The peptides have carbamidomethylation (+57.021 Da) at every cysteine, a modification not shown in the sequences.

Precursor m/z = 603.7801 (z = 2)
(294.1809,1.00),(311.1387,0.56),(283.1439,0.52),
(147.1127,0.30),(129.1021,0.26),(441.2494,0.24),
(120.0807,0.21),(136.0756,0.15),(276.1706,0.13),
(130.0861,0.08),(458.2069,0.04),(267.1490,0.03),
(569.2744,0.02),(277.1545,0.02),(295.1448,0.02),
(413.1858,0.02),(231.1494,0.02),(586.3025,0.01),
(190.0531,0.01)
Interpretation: VCM[Oxidation]VYDLYK
Estimated confidence: possible, 60%
Not ruled out: none of these (possible, 40%)
Interpreted peaks:
  147.1127 y1 +K
  129.1021 y1-H2O
  130.0861 y1-NH3
  136.0756 imm Y

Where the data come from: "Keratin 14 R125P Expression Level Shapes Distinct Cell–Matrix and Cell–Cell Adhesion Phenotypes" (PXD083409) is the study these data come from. The sample material stems from Homo sapiens. Experimental condition: material: integrin adhesion complexes from keratinocytes; time: 72 h culture; extract: DTBP-crosslinked integrin adhesion complex isolation, in-gel trypsin digestion. Proteins were proteolysed with trypsin. For these measurements the instrument was Q Exactive HF.